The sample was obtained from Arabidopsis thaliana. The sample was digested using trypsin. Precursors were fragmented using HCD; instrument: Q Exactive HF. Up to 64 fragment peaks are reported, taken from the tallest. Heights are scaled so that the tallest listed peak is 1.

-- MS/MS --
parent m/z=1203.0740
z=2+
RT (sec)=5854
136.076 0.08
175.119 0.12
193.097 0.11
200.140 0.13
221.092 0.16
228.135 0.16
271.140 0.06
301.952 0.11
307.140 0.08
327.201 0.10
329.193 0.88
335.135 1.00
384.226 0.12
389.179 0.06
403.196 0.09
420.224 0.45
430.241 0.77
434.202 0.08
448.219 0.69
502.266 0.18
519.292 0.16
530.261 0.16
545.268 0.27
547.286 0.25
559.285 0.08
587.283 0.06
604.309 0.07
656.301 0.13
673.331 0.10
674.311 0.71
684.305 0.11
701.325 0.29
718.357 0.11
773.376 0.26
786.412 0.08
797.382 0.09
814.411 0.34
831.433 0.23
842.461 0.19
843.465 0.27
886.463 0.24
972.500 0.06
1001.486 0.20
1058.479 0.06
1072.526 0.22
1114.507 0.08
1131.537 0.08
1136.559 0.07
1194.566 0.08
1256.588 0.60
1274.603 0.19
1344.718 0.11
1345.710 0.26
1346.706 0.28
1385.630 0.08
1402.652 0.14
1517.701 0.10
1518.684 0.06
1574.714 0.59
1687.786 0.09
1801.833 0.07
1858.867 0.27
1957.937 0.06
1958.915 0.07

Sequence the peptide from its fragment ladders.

The precursor is at m/z 1203.0740, its charge is 2+, and its neutral mass is 2404.133 Da.

y series (read from the C-terminus; start 19.018, water plus a proton):
y1 175.119: +156.101 = R
y3 329.193: +154.074 = a gap consistent with G + P
y4 430.241: +101.048 = T
y5 545.268: +115.027 = D
y6 674.311: +129.043 = E
y7 773.376: +99.065 = V
y8 886.463: +113.087 = L/I
y9 1001.486: +115.023 = D
y10 1072.526: +71.040 = A
y(n) 1274.603: +202.077 = a gap consistent with A + M, or D + S, or T + T
y(n) 1402.652: +128.049 = Q
y(n) 1574.714: +172.062 = a gap consistent with D + G
y(n) 1687.786: +113.072 = L/I
y(n) 1801.833: +114.047 = N
y(n) 1858.867: +57.034 = G
y(n) 1957.937: +99.070 = V
Difference between MH+ and the last y ion: 447.20 = a stretch that the mass alone does not identify

b series, read from the N-terminus, beginning at a proton (1.007):
b2 221.092: +220.085 = a gap consistent with G + Y
b3 335.135: +114.043 = N
b4 448.219: +113.084 = L/I
b5 547.286: +99.067 = V
b6 604.309: +57.023 = G
b7 718.357: +114.048 = N
b8 831.433: +113.076 = L/I
b(n) 1131.537: +300.104 = a gap consistent with H + Y, or N + W

Sequence with mass gaps: <gap 220.085>NLVGNL<gap 172.062>Q<gap 202.077>ADLVEDT<gap 154.074>R. L = Leu or Ile.

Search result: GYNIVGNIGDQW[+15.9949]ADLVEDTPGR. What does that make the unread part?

Gap 220.085 -> GY (220.085)
Gap 172.062 -> GD (172.048)
Gap 202.077 -> W[+15.9949] (202.074)
Gap 154.074 -> PG (154.074)
Calculated mass 2404.130 Da; observed 2404.133 Da.

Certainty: 0.90
Peak identities:
136.076	immonium Y
175.119	y1
193.097	a2
200.140	internal-NI-CO
221.092	b2
228.135	internal-NI
271.140	internal-VGN
307.140	a3
327.201	internal-NIV
329.193	y3
335.135	b3
384.226	internal-NIVG
420.224	a4
430.241	y4
448.219	b4
519.292	a5
530.261	b5-NH3
545.268	y5
547.286	b5
587.283	b6-NH3
604.309	b6
656.301	y6-H2O
674.311	y6
701.325	b7-NH3
718.357	b7
773.376	y7
814.411	b8-NH3
831.433	b8
886.463	y8
1001.486	y9
1072.526	y10
1114.507	b11-NH3
1131.537	b11
1194.566	precursor-NH3++
1256.588	y11-H2O
1274.603	y11
1385.630	y12-NH3
1402.652	y12
1517.701	y13
1574.714	y14
1687.786	y15
1801.833	y16
1858.867	y17
1957.937	y18